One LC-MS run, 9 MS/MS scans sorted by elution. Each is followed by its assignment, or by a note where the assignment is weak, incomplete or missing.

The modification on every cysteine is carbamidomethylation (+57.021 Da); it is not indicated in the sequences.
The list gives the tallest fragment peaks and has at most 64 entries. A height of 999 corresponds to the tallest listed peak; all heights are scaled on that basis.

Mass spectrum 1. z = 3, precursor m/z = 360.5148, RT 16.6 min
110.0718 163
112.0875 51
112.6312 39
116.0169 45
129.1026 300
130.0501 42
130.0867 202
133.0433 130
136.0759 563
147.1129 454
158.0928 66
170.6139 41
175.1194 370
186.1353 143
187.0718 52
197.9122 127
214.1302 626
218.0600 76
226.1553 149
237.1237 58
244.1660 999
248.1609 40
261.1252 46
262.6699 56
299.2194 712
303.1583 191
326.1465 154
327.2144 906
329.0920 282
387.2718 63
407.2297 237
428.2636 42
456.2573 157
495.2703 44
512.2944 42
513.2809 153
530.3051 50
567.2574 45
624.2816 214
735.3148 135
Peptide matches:
1) RGLEGCYPK (confidence 0.99)
Modified residues: only the fixed ones; Precursor mass error: -0.4 ppm; Protein's organism: Homo sapiens; Measured neutral mass: 1078.523 Da; Order not fixed by the main ion series: R1-G2
Annotated peaks:
112.0875,imm R-NH3
129.1026,y1-H2O
130.0867,y1-NH3
133.0433,imm C(cam)
136.0759,imm Y
147.1129,y1
186.1353,a2
187.0718,internal EG
214.1302,b2
218.0600,internal GC
226.1553,y2-H2O
244.1660,y2
261.1252,internal YP
299.2194,a3
327.2144,b3
407.2297,y3
428.2636,a4
456.2573,b4
495.2703,b5-H2O
513.2809,b5
567.2574,y4
624.2816,y5
735.3148,y6-H2O

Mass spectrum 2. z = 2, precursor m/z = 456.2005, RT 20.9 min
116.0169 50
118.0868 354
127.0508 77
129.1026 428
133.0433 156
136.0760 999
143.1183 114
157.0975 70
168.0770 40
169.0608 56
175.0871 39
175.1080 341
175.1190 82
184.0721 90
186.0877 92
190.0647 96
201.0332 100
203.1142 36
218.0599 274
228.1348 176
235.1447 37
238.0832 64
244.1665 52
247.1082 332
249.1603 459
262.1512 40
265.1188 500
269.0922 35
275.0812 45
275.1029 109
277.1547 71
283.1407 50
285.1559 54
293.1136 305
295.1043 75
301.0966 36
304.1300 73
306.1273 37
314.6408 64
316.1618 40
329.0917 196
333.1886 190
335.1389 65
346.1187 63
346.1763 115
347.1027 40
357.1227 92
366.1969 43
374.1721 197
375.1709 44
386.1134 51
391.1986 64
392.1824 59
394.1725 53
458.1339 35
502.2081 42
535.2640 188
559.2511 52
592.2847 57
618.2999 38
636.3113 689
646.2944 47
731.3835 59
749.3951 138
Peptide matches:
1) Q(+0.98)YVQGCGV (confidence 0.99)
Modified residues: deamidation on Q1; Precursor mass error: +1.1 ppm; Protein's organism: Homo sapiens; Measured neutral mass: 910.386 Da; Order not fixed by the main ion series: Q1-Y2, Q4-G5
Annotated peaks:
118.0868,y1
133.0433,imm C(cam)
136.0760,imm Y
157.0975,y2-H2O
175.1080,y2
265.1188,a2
275.0812,internal GCG
275.1029,b2-H2O
285.1559,internal VQG
293.1136,b2
335.1389,y3
346.1187,internal QGC
374.1721,b3-H2O
391.1986,internal YVQ
392.1824,b3
559.2511,b5-H2O

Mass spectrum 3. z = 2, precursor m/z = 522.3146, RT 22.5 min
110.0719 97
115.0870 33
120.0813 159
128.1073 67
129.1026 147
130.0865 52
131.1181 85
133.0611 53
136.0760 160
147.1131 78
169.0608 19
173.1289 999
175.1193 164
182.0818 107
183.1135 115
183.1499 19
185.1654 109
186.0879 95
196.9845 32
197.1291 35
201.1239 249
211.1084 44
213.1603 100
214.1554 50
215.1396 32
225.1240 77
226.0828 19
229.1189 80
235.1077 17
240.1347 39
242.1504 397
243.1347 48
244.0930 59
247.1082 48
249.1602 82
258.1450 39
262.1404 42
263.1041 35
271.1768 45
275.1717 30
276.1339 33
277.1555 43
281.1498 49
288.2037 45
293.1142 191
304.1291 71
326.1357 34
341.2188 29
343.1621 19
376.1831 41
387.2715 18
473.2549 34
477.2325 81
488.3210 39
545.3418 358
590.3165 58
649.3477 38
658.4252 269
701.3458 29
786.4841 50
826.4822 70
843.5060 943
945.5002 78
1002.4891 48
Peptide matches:
1) TVGQLGTVLR (confidence 0.99)
Modified residues: none; Precursor mass error: +1.1 ppm; Protein's organism: Homo sapiens; Measured neutral mass: 1042.615 Da; Order not fixed by the main ion series: T1-V2
Annotated peaks:
173.1289,a2
175.1193,y1
183.1135,b2-H2O
185.1654,internal VL-CO
186.0879,internal GQ
201.1239,b2
213.1603,internal VL
214.1554,internal QL-CO
240.1347,b3-H2O
242.1504,internal QL
258.1450,b3
271.1768,y2-NH3
288.2037,y2
387.2715,y3
488.3210,y4
545.3418,y5
658.4252,y6
786.4841,y7
826.4822,y8-NH3
843.5060,y8

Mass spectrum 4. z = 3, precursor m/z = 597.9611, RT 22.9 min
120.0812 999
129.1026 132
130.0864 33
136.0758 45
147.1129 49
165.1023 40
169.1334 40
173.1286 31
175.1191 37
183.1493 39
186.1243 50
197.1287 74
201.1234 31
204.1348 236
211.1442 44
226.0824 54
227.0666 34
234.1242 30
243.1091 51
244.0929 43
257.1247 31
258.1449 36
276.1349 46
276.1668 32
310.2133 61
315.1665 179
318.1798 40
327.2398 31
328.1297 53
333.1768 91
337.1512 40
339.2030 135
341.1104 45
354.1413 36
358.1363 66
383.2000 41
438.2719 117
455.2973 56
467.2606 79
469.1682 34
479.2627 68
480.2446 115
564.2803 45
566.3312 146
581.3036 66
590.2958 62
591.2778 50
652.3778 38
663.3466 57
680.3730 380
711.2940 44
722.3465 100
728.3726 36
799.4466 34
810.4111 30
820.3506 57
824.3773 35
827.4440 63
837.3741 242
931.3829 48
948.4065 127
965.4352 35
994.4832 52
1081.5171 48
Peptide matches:
1) VPLQQNFQDNQFQ(+0.98)GK (confidence 0.98)
Modified residues: deamidation on Q13; Precursor mass error: +1.5 ppm; Protein's organism: Homo sapiens; Measured neutral mass: 1790.861 Da; Order not fixed by the main ion series: V1-P2, N10-Q11
Annotated peaks:
120.0812,imm F
129.1026,y1-H2O
130.0864,y1-NH3
147.1129,y1
169.1334,a2
183.1493,internal PL-CO
186.1243,y2-H2O
197.1287,b2
204.1348,y2
211.1442,internal PL
243.1091,internal QN
244.0929,internal QD
257.1247,internal QQ
276.1349,internal FQ
310.2133,b3
315.1665,y3-H2O
333.1768,y3
339.2030,internal PLQ
358.1363,internal QDN
438.2719,b4
467.2606,internal PLQQ
480.2446,y4
566.3312,b5
581.3036,internal PLQQN
591.2778,y5-NH3
652.3778,a6
663.3466,b6-NH3
680.3730,b6
722.3465,y6
728.3726,internal PLQQNF
799.4466,a7
810.4111,b7-NH3
820.3506,y7-NH3
827.4440,b7
837.3741,y7
948.4065,y8-NH3
965.4352,y8

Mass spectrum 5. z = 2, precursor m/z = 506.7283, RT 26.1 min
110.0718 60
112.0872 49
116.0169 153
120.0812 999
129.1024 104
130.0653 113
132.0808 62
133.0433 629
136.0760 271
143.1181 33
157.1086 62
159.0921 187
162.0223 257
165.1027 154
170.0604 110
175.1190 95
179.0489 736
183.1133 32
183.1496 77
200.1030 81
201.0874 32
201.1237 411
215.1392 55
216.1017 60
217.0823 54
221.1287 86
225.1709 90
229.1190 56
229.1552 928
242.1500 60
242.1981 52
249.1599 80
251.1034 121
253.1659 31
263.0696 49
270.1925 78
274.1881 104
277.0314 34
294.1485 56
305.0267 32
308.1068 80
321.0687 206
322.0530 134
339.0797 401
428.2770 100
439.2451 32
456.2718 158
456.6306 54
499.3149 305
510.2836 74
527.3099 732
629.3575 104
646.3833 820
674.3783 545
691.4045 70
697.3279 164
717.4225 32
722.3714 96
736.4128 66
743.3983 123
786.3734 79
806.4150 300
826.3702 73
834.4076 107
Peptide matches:
1) RLWAFCC (confidence 0.98)
Modified residues: only the fixed ones; Precursor mass error: +0.2 ppm; Measured neutral mass: 1011.442 Da; Order not fixed by the main ion series: R1-L2
Annotated peaks:
112.0872,imm R-NH3
120.0812,imm F
133.0433,imm C(cam)
159.0921,imm W
179.0489,y1
242.1981,a2
253.1659,b2-NH3
270.1925,b2
321.0687,y2-H2O
339.0797,y2
428.2770,a3
439.2451,b3-NH3
456.2718,b3
499.3149,a4
510.2836,b4-NH3
527.3099,b4
646.3833,a5
674.3783,b5
806.4150,a6
834.4076,b6

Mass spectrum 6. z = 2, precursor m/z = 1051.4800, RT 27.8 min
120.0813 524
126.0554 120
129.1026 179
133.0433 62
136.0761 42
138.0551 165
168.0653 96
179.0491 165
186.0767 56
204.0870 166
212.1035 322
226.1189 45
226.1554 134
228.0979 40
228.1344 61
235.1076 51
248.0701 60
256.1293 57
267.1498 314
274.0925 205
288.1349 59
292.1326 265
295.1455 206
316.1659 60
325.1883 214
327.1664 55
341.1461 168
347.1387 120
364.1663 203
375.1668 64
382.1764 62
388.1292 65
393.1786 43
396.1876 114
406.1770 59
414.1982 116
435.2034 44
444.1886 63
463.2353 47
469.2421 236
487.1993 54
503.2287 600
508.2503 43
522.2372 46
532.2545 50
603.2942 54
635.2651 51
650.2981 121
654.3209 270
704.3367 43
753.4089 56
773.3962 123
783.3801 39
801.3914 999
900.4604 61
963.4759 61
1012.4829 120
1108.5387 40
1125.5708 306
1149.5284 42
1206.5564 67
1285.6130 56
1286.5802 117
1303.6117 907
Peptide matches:
1) FFSASCVPGADKGQFPNLC (confidence 0.99)
Modified residues: only the fixed ones; Precursor mass error: +2.7 ppm; Protein's organism: Homo sapiens; Measured neutral mass: 2100.945 Da; Order not fixed by the main ion series: A4-V7, A10-D11, K12-Q14
Annotated peaks:
120.0813,imm F
133.0433,imm C(cam)
179.0491,y1
212.1035,internal PN
226.1189,internal PGA
228.1344,internal NL
235.1076,internal FS
248.0701,internal SC
267.1498,a2
292.1326,y2
295.1455,b2
325.1883,internal PNL
341.1461,internal PGAD
347.1387,internal SCV
364.1663,b3-H2O
382.1764,b3
393.1786,internal FSAS
406.1770,y3
435.2034,b4-H2O
444.1886,internal SCVP
469.2421,internal PGADK
503.2287,y4
522.2372,b5-H2O
650.2981,y5
963.4759,y8
1149.5284,y10
1206.5564,y11
1285.6130,y12-H2O
1286.5802,y12-NH3
1303.6117,y12

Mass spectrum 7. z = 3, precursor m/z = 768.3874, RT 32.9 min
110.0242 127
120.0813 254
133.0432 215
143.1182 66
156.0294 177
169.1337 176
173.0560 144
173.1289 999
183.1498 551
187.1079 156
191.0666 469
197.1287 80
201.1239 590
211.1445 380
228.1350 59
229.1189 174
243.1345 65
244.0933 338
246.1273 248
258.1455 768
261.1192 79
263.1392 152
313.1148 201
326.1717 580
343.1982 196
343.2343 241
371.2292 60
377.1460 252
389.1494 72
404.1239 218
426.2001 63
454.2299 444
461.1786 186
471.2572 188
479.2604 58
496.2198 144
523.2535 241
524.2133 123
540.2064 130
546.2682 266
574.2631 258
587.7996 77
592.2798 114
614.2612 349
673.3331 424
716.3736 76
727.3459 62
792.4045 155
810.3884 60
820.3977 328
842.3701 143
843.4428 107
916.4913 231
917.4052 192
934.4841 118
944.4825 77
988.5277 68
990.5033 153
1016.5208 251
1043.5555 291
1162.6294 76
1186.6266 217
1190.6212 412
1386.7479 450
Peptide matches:
1) SLGLPEN(-17.03)HIVFPVPIDQCIDG (confidence 0.35)
2) anything else (confidence 0.65)
Measured neutral mass: 2302.140 Da
Annotated peaks:
120.0813,imm F
133.0432,imm C(cam)
173.0560,y2-H2O
173.1289,a2
191.0666,y2
201.1239,b2
258.1455,b3
326.1717,internal PID
343.2343,a4
371.2292,b4
389.1494,internal CID
404.1239,internal DQC
454.2299,internal PIDQ
461.1786,internal PEN(-17.03)H
574.2631,internal PEN(-17.03)HI
614.2612,internal PIDQC
673.3331,internal PEN(-17.03)HIV
727.3459,internal PIDQCI
916.4913,a9
917.4052,y8
944.4825,b9
1043.5555,b10
1162.6294,a11
1190.6212,b11
1386.7479,b13

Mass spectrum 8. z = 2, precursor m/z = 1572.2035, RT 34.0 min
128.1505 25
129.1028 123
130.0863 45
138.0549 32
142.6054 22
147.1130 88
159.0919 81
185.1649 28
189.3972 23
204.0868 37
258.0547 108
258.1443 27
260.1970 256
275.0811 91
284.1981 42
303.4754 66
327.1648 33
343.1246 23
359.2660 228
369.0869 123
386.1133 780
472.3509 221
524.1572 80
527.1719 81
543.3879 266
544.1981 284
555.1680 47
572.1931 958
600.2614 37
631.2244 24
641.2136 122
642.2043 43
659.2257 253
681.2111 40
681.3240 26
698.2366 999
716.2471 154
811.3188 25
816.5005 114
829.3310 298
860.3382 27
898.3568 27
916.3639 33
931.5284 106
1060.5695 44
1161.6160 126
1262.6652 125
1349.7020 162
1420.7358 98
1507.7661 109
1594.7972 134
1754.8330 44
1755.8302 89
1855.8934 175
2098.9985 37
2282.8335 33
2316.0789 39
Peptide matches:
1) CNQ(-17.03)WSGLSEGSVTCSSASTTEDCIALVLK (confidence 0.55)
2) CN(-17.03)QWSGLSEGSVTCSSASTTEDCIALVLK (confidence 0.20)
3) anything else (confidence 0.25)
Measured neutral mass: 3142.392 Da
Annotated peaks for the first candidate:
129.1028,y1-H2O
130.0863,y1-NH3
147.1130,y1
159.0919,imm W
258.0547,b2-NH3
258.1443,internal SGL
260.1970,y2
275.0811,b2
284.1981,internal ALV
359.2660,y3
369.0869,b3-NH3
386.1133,b3
472.3509,y4
543.3879,y5
544.1981,a4
555.1680,b4-NH3
572.1931,b4
641.2136,b5-H2O
642.2043,b5-NH3
659.2257,b5
698.2366,b6-H2O
716.2471,b6
811.3188,b7-H2O
816.5005,y7
829.3310,b7
898.3568,b8-H2O
916.3639,b8
931.5284,y8
1060.5695,y9
1161.6160,y10
1262.6652,y11
1349.7020,y12
1420.7358,y13
1507.7661,y14
1594.7972,y15
1754.8330,y16
1755.8302,y16 iso1
1855.8934,y17
2098.9985,y20

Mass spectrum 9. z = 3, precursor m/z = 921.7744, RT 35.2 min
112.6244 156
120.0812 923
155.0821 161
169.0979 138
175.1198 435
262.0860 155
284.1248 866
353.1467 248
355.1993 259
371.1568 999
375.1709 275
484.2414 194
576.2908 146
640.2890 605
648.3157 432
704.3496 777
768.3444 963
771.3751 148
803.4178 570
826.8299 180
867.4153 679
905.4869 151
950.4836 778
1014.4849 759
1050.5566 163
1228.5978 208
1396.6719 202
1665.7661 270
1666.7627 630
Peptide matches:
1) ESATITCLVTGFSPADVFVQW(+3.99)M(+15.99)QR (confidence 0.40)
2) anything else (confidence 0.60)
Measured neutral mass: 2762.301 Da
Annotated peaks:
120.0812,imm F
169.0979,internal PA
175.1198,y1
262.0860,internal TC
284.1248,internal PAD
371.1568,b4-H2O
375.1709,internal ITC
484.2414,b5-H2O
576.2908,y4-CH4SO
640.2890,y4
704.3496,y5-CH4SO
768.3444,y5
803.4178,y6-CH4SO
867.4153,y6
950.4836,y7-CH4SO
1014.4849,y7
1396.6719,y11

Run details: The material is from Homo sapiens. Sample conditions: material: sputum. Enzyme used for proteolysis: trypsin. Data were collected on Q Exactive HF.